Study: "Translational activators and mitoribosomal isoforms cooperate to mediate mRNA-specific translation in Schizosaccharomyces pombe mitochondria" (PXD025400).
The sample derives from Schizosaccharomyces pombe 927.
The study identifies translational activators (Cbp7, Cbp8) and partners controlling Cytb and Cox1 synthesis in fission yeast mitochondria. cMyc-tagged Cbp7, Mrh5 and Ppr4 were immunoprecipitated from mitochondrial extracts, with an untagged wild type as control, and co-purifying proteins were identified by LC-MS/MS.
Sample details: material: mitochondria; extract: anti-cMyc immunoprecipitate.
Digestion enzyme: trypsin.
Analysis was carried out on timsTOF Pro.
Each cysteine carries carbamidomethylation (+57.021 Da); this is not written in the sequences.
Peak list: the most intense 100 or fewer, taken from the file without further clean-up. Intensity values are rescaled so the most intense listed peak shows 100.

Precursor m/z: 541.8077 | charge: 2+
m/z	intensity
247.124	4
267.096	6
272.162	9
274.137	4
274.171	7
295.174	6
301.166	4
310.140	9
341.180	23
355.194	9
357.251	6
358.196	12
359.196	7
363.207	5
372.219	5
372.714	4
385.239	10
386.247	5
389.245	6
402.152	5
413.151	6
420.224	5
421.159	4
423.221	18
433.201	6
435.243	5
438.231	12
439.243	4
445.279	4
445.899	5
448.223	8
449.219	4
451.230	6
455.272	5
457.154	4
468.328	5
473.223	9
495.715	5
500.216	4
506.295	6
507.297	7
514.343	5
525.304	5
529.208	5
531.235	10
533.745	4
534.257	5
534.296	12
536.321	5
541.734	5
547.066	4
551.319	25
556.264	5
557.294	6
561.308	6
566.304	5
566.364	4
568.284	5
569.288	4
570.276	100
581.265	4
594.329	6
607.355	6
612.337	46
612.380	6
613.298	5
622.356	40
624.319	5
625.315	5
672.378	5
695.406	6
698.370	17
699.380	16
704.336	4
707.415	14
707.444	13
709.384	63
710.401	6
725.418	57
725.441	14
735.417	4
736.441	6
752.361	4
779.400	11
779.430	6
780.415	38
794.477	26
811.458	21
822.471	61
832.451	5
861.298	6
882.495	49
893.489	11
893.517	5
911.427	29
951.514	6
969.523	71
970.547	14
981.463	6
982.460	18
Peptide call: ISALKPDPIE - 0.99
Chemical formula: C49H83N11O16
Precursor mass error: -1.0 ppm
Backbone bonds with an ion: 8 of 9
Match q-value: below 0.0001
Organism: Schizosaccharomyces pombe
Precursor neutral mass: 1081.601 Da
Labelled peaks: y3 +PIE at 358.196, y4 +D at 473.223, y5 +P at 570.276, y6 +K at 698.370, y7 +L at 811.458, y8 +A at 882.495, y9 +S at 969.523, b3 +ISA at 272.162, b4 +L at 385.239, b7 +KPD at 725.418, b8 +P at 822.471, y9-H2O at 951.514, b7-H2O at 707.415, a4 at 357.251, a8 at 794.477, int. PDP at 310.140, int. KPD at 341.180, int. PDPI at 423.221, int. KPDP at 438.231, y6 isotope at 699.380